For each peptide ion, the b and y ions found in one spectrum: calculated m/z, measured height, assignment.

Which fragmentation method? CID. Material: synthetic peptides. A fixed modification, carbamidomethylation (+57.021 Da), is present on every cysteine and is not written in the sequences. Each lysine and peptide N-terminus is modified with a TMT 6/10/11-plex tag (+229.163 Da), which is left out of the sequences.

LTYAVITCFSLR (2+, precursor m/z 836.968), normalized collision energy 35
288.203 [10](y2) 343.254 [500](b1) 375.235 [60](y3)
444.302 [420](b2) 498.271 [10](y8++) 522.303 [150](y4)
533.789 [10](y9++) 607.365 [340](b3) 615.321 [10](y10++)
678.402 [689](b4) 682.334 [190](y5) 777.471 [789](b5)
783.382 [400](y6) 890.555 [509](b6) 896.466 [500](y7)
991.603 [190](b7) 995.534 [320](y8) 1066.571 [470](y9)
1151.633 [60](b8) 1229.635 [519](y10) 1298.702 [120](b9)
1330.682 [999](y11) 1385.734 [100](b10) 1498.818 [110](b11)

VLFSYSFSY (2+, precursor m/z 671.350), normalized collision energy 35
269.113 [500](y2) 329.239 [83](b1) 416.182 [125](y3)
442.323 [104](b2) 503.214 [167](y4) 589.391 [312](b3)
676.423 [42](b4) 753.309 [104](y6) 839.486 [416](b5)
900.377 [42](y7) 926.518 [333](b6) 1013.461 [62](y8)
1073.587 [999](b7) 1160.619 [146](b8)

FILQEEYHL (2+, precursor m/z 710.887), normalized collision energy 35
269.161 [150](y2) 377.239 [40](b1) 432.224 [110](y3)
490.323 [70](b2) 561.267 [50](y4) 603.407 [110](b3)
645.340 [999](b8++) 690.309 [20](y5) 731.465 [130](b4)
818.368 [10](y6) 860.508 [180](b5) 931.452 [30](y7)
989.551 [589](b6) 1044.536 [30](y8) 1152.614 [869](b7)

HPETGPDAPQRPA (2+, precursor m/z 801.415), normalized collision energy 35
367.229 [300](b1) 568.320 [90](y5) 569.778 [20](y11++)
593.324 [80](b3) 618.304 [20](y12++) 639.357 [999](y6)
694.372 [50](b4) 708.365 [200](b11++) 751.394 [30](b5)
756.891 [10](b12++) 851.437 [20](y8) 908.458 [50](y9)
963.473 [799](b7) 1009.506 [90](y10) 1034.510 [100](b8)
1138.549 [10](y11) 1235.601 [619](y12) 1259.622 [10](b10)

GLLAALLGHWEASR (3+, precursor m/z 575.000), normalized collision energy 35
167.098 [10](y3++) 175.119 [30](y1) 262.151 [60](y2)
287.192 [30](b1) 324.659 [10](y5++) 333.188 [200](y3)
393.188 [549](y6++) 400.276 [90](b2) 421.699 [380](y7++)
462.231 [360](y4) 478.241 [340](y8++) 513.360 [120](b3)
534.783 [190](y9++) 538.345 [529](b9++) 570.301 [20](y10++)
584.397 [240](b4) 605.820 [30](y11++) 631.385 [220](b10++)
648.310 [869](y5) 655.434 [979](b5) 662.362 [30](y12++)
695.906 [340](b11++) 718.904 [40](y13++) 731.424 [120](b12++)
768.518 [789](b6) 774.940 [100](b13++) 785.369 [420](y6)
842.390 [999](y7) 881.602 [250](b7) 938.624 [430](b8)
955.474 [290](y8) 1068.558 [10](y9) 1075.682 [10](b9)

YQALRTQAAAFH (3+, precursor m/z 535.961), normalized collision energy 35
156.077 [30](y1) 303.145 [20](y2) 516.257 [20](y5)
521.292 [40](b2) 581.333 [30](b8++) 616.851 [90](b9++)
652.370 [549](b10++) 725.904 [999](b11++)

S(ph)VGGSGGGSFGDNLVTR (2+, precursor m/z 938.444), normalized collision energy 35
276.167 [30](y2) 375.235 [40](y3) 397.169 [80](b1)
488.319 [30](y4) 553.258 [70](b3) 602.362 [999](y5)
610.280 [60](b4) 690.829 [30](y15++) 697.312 [30](b5)
717.389 [50](y6) 754.333 [50](b6) 774.410 [140](y7)
811.355 [70](b7) 868.376 [70](b8) 921.479 [150](y8)
1008.511 [70](y9) 1065.532 [100](y10) 1102.477 [30](b10)
1122.554 [140](y11) 1159.498 [60](b11) 1179.575 [190](y12)
1266.607 [120](y13) 1274.525 [400](b12) 1323.629 [120](y14)
1380.650 [190](y15) 1388.568 [20](b13) 1479.719 [180](y16)
1501.652 [40](b14) 1600.721 [50](b15) 1701.768 [10](b16)

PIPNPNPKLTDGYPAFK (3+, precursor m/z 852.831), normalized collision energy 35
376.276 [40](y1) 440.307 [130](b2) 523.344 [20](y2)
620.842 [10](y9++) 651.403 [40](b4) 658.908 [50](b8++)
691.434 [100](y4) 715.450 [40](b9++) 765.974 [80](b10++)
799.471 [90](y10++) 823.488 [999](b11++) 862.498 [30](b6)
905.019 [10](y12++) 911.519 [430](y6) 933.530 [30](b13++)
953.546 [100](y13++) 959.551 [20](b7) 982.056 [20](b14++)
1017.575 [10](b15++) 1026.546 [50](y7) 1059.093 [270](y15++)
1091.109 [40](b16++) 1115.635 [20](y16++) 1127.593 [40](y8)
1530.941 [10](b10)

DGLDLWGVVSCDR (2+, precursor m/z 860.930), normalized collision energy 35
345.197 [159](b1) 402.219 [79](b2) 450.177 [16](y3)
489.727 [16](y8++) 515.303 [111](b3) 537.209 [63](y4)
630.330 [999](b4) 636.277 [79](y5) 735.345 [48](y6)
743.414 [206](b5) 792.367 [238](y7) 929.493 [143](b6)
978.446 [174](y8) 986.514 [143](b7) 1085.583 [174](b8)
1091.530 [698](y9) 1184.651 [127](b9) 1206.557 [95](y10)
1271.683 [32](b10) 1319.641 [16](y11) 1376.663 [159](y12)
1546.741 [143](b12)